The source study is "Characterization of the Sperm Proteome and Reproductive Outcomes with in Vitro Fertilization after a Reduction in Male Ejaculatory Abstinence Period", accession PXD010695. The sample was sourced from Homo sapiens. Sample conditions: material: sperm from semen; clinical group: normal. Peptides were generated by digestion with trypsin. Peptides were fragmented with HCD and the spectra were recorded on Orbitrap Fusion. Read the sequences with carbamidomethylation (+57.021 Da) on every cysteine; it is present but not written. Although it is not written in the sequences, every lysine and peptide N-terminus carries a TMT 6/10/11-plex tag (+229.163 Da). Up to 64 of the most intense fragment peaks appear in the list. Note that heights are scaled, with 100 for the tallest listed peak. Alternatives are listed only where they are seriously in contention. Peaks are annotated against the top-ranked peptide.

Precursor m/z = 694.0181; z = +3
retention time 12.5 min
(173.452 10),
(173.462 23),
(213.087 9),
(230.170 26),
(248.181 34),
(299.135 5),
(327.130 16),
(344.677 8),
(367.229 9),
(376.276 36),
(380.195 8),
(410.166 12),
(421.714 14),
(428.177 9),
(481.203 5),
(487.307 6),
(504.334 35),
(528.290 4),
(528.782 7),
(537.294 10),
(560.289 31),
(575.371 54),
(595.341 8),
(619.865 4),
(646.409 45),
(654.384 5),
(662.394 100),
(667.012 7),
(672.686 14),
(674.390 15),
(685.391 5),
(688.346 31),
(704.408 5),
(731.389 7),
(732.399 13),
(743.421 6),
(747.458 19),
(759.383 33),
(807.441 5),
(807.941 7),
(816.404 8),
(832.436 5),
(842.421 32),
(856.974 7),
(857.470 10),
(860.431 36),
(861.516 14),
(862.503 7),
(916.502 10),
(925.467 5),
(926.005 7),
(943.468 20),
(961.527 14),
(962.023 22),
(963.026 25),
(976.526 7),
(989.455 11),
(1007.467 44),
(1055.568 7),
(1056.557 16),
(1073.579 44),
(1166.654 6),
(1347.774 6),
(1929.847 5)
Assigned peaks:
213.087  internal PD
230.170  tag ion
327.130  internal PDN
376.276  y1
428.177  internal PDNT
487.307  y2-NH3
504.334  y2
528.290  y8-H2O 2+
528.782  y8-NH3 2+
537.294  y8 2+
560.289  b3
575.371  y3
646.409  y4
672.686  p-CH4SO 3+
688.346  b4
731.389  a5
747.458  y5
759.383  b5
832.436  a6
842.421  b6-H2O
860.431  b6
943.468  b7-CH4SO
976.526  y7
989.455  b7-H2O
1007.467  b7
1055.568  y8-H2O
1056.557  y8-NH3
1073.579  y8
Interpretation: NTDQATM(+15.99)PDNTAAQK (prob. 99%)
Monoisotopic mass: 2079.0308 Da
Matched intensity: 58%
Bonds covered: 11 of 14
From protein: Myosin-14 (MYH14, Q7Z406)
Position in protein: 385-399
Residues the ladder does not order: N1-D3, D9-N10